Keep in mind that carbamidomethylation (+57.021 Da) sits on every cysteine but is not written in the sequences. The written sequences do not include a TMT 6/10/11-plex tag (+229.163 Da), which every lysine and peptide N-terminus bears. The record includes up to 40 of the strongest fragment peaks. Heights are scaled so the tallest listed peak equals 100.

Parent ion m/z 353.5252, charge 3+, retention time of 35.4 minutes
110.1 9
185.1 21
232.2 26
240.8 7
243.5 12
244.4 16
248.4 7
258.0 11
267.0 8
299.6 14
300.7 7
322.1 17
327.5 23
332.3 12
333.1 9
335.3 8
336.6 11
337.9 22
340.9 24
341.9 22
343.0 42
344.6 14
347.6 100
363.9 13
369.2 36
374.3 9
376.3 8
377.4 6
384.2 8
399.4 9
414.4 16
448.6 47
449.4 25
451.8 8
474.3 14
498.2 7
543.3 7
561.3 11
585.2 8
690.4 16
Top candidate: LMSEHGR - 98%
Modified residues: only the fixed ones | Precursor error: -0.4 ppm | Intensity explained: 40% | Species: Paratrimastix pyriformis | Observed mass: 1057.554 Da | Order not shown by the fragments: L1-M2, G6-R7
Peak labels: 232.2 = y2, 369.2 = y3, 185.1 = y3++, 498.2 = y4, 585.2 = y5, 474.3 = b2, 561.3 = b3, 690.4 = b4, 414.4 = b5++, 240.8 = y4-H2O++, 543.3 = b3-H2O, 347.6 = precursor-H2O+++, 110.1 = imm. H

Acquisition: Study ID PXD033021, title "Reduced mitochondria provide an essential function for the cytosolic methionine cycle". Sample source (organism): Paratrimastix pyriformis. Sample conditions: material: cells; tmt channels: differential centrifugation subcellular fractions (LOPIT). The protease used was trypsin. How were the spectra acquired? On Orbitrap Fusion, using CID. MS2 resolution: low (0.5 m/z tolerance).